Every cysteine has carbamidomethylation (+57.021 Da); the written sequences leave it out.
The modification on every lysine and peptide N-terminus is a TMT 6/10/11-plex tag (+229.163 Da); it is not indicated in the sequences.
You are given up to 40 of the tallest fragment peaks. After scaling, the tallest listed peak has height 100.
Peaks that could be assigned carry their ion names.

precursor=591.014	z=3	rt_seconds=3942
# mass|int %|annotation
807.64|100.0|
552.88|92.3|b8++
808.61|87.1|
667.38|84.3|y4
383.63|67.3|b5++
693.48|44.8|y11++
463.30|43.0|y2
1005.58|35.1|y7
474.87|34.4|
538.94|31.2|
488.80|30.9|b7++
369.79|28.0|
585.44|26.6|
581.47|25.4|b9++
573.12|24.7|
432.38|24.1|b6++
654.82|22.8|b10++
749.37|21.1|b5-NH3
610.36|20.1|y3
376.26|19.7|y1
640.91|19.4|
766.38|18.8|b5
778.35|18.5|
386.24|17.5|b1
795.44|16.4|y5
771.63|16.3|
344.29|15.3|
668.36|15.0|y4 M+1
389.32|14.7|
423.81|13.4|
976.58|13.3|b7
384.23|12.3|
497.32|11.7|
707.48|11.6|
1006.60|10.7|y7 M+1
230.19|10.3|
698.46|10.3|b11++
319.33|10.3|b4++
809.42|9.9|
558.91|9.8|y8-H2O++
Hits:
1. RPPGEPLQGFSK: near certain
Modifications: only the fixed ones
Elemental formula: C75[13C]8H133N19[15N]2O21
Monoisotopic mass: 1770.0194 Da
Share of listed intensity explained: 57%
From protein: RNA-binding protein MEX3A (MEX3A, A1L020)
Position in protein: 443-454
Taxon: Homo sapiens
Order not shown by the fragments: P2-G4

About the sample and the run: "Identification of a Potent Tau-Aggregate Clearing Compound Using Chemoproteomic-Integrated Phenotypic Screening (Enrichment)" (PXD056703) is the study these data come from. In terms of species, the sample is from Homo sapiens. Recorded for this sample: strain: SH-SY5Y; material: cell lysate; extract: streptavidin enrichment of probe-labelled proteins. Proteins were digested with trypsin. Spectra from Orbitrap Fusion Lumos, fragmentation method CID. The fragment scans are low resolution (about ±0.5 m/z).